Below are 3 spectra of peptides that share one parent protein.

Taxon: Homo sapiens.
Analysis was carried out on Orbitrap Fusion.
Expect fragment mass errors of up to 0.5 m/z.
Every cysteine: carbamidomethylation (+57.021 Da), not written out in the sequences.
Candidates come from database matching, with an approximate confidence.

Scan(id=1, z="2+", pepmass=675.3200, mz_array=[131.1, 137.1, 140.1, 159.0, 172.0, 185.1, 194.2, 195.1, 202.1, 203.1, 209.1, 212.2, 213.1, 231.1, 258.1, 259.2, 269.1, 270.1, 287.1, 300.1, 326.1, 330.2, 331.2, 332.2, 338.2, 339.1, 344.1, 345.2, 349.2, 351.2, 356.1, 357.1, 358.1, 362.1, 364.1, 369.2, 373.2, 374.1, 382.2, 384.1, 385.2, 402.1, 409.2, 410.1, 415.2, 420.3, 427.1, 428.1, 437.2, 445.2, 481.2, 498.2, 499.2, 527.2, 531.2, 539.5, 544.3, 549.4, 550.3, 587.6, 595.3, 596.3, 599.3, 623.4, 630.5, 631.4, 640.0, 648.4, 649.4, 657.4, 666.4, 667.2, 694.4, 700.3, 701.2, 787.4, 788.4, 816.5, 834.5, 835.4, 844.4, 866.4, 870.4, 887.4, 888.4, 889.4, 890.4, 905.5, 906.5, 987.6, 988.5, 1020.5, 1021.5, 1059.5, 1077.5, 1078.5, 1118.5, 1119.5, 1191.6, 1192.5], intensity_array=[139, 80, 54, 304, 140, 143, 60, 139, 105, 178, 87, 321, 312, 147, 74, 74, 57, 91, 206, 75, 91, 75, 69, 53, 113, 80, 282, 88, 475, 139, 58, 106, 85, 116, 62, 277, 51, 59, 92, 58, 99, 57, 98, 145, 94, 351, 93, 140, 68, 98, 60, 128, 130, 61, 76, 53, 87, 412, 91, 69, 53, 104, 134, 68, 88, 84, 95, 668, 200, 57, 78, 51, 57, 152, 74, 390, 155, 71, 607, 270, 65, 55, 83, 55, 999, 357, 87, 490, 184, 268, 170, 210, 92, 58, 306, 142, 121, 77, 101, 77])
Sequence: ASNGDAWVEAHGK[+8.0142]
Chance of being right: 0.99
Alternative assignments: none close
Fragment annotation:
m/z 131.1: a2
m/z 137.1: y1-H2O
m/z 194.2: y2-H2O
m/z 195.1: y2-NH3
m/z 212.2: y2
m/z 330.2: b4
m/z 349.2: y3
m/z 420.3: y4
m/z 427.1: b5-H2O
m/z 428.1: b5-NH3
m/z 445.2: b5
m/z 498.2: b6-H2O
m/z 499.2: b6-NH3
m/z 531.2: y5-H2O
m/z 539.5: y10^2+
m/z 549.4: y5
m/z 550.3: y5 isotope
m/z 596.3: y11^2+
m/z 640.0: y12^2+
m/z 648.4: y6
m/z 649.4: y6 isotope
m/z 666.4: precursor-H2O^2+
m/z 816.5: y7-H2O
m/z 834.5: y7
m/z 835.4: y7 isotope
m/z 887.4: y8-H2O
m/z 888.4: y8-NH3
m/z 889.4: y8-NH3 isotope
m/z 905.5: y8
m/z 906.5: y8 isotope
m/z 1020.5: y9
m/z 1021.5: y9 isotope
m/z 1059.5: y10-H2O
m/z 1077.5: y10
m/z 1078.5: y10 isotope
m/z 1191.6: y11
m/z 1192.5: y11 isotope

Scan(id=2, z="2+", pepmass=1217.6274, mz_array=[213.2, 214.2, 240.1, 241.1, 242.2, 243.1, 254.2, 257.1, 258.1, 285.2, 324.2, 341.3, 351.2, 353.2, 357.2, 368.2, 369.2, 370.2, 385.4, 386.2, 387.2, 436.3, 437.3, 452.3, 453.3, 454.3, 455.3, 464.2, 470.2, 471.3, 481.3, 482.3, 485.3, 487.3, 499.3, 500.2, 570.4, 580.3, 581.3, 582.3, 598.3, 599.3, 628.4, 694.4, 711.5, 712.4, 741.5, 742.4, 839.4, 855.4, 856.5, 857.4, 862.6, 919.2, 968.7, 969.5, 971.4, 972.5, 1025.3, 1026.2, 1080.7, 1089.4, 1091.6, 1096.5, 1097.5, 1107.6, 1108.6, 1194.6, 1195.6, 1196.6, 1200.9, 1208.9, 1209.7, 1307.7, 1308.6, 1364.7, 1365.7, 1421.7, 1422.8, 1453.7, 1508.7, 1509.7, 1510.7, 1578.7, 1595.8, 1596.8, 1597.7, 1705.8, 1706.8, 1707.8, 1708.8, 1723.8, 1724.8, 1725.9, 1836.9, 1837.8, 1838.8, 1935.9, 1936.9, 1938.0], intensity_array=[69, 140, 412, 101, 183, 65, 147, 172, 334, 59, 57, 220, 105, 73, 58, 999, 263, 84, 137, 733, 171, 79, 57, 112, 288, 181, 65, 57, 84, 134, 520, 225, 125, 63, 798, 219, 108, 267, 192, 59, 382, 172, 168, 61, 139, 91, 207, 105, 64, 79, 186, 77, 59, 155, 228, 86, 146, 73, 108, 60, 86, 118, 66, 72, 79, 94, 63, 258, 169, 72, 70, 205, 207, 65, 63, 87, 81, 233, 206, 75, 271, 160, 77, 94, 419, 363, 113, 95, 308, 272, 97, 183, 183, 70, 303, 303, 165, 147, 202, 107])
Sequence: EQQIVIQSSGGLSK[+8.0142]DDIENMVK[+8.0142]
Chance of being right: 0.99
Alternative assignments: none close
Fragment annotation:
m/z 240.1: b2-H2O
m/z 254.2: y2
m/z 258.1: b2
m/z 368.2: b3-H2O or y3-NH3
m/z 386.2: b3
m/z 387.2: b3 isotope
m/z 471.3: a4
m/z 481.3: y4-H2O or b4-H2O
m/z 499.3: y4 or b4
m/z 570.4: a5
m/z 580.3: b5-H2O
m/z 598.3: b5
m/z 599.3: b5 isotope
m/z 628.4: y5
m/z 694.4: b6-NH3
m/z 711.5: b6 or y13^2+
m/z 741.5: y6
m/z 742.4: y6 isotope
m/z 839.4: b7
m/z 856.5: y7
m/z 857.4: y7 isotope
m/z 862.6: y16^2+
m/z 919.2: y17^2+
m/z 968.7: y18^2+ or b18^2+
m/z 971.4: y8
m/z 972.5: y8 isotope
m/z 1107.6: y9
m/z 1108.6: y9 isotope
m/z 1194.6: y10
m/z 1195.6: y10 isotope
m/z 1208.9: precursor-H2O^2+
m/z 1307.7: y11
m/z 1308.6: y11 isotope
m/z 1364.7: y12
m/z 1365.7: y12 isotope
m/z 1421.7: y13
m/z 1422.8: y13 isotope
m/z 1508.7: y14
m/z 1509.7: y14 isotope
m/z 1578.7: b15 or y15-NH3
m/z 1595.8: y15
m/z 1596.8: y15 isotope
m/z 1705.8: y16-H2O
m/z 1706.8: y16-NH3
m/z 1707.8: y16-NH3 isotope
m/z 1723.8: y16
m/z 1724.8: y16 isotope
m/z 1836.9: y17
m/z 1837.8: y17 isotope
m/z 1935.9: b18 or y18

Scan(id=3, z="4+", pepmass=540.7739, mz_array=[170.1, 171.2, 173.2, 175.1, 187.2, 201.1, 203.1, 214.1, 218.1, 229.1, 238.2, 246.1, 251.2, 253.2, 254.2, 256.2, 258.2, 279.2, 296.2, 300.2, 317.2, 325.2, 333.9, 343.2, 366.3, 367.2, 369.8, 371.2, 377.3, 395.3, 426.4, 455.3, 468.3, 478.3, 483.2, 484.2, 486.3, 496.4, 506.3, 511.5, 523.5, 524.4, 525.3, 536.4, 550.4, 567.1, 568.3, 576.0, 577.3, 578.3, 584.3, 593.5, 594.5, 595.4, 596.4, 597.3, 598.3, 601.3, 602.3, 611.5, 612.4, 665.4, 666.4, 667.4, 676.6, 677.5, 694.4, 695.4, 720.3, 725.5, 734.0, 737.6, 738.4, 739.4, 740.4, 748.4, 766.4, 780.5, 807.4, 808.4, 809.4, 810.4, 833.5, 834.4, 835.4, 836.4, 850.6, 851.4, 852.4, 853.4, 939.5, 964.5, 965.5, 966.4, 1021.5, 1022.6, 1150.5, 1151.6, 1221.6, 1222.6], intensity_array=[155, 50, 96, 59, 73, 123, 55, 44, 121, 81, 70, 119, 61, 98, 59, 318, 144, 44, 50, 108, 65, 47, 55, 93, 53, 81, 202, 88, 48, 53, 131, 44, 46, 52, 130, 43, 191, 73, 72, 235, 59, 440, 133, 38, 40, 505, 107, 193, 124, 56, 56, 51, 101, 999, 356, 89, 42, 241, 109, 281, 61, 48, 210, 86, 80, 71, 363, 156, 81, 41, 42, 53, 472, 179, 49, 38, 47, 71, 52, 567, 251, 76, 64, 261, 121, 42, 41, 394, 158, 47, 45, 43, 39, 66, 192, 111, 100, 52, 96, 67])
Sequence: ER[+10.0083]VEAVNMAEGIIHDTETK[+8.0142]
Chance of being right: 0.99
Alternative assignments: none close
Fragment annotation:
m/z 238.2: y2-H2O
m/z 256.2: y2
m/z 279.2: b2-NH3
m/z 296.2: b2
m/z 367.2: a3 or y3-H2O
m/z 369.8: y6^2+
m/z 377.3: b3-H2O
m/z 395.3: b3
m/z 426.4: y7^2+
m/z 468.3: y4-H2O
m/z 486.3: y4
m/z 511.5: y9^2+
m/z 524.4: b4
m/z 525.3: b4 isotope
m/z 576.0: y10^2+
m/z 577.3: b5-H2O
m/z 584.3: y5-NH3
m/z 595.4: b5
m/z 596.4: b5 isotope
m/z 601.3: y5
m/z 602.3: y5 isotope
m/z 611.5: y11^2+
m/z 666.4: a6
m/z 694.4: b6
m/z 695.4: b6 isotope
m/z 720.3: y6-H2O
m/z 734.0: y13^2+
m/z 738.4: y6
m/z 739.4: y6 isotope
m/z 808.4: b7
m/z 809.4: b7 isotope
m/z 833.5: y7-H2O
m/z 834.4: y7-NH3
m/z 835.4: y7-NH3 isotope
m/z 851.4: y7
m/z 852.4: y7 isotope
m/z 939.5: b8
m/z 964.5: y8
m/z 1021.5: y9
m/z 1022.6: y9 isotope
m/z 1150.5: y10
m/z 1151.6: y10 isotope
m/z 1221.6: y11
m/z 1222.6: y11 isotope

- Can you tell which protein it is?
  Stress-70 protein, mitochondrial (HSPA9, P38646).

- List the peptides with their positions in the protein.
  ASNGDAWVEAHGK (147-159), EQQIVIQSSGGLSKDDIENMVK (542-563), ERVEAVNMAEGIIHDTETK (577-595).

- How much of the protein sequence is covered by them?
  8% of the sequence (54 out of 679 residues).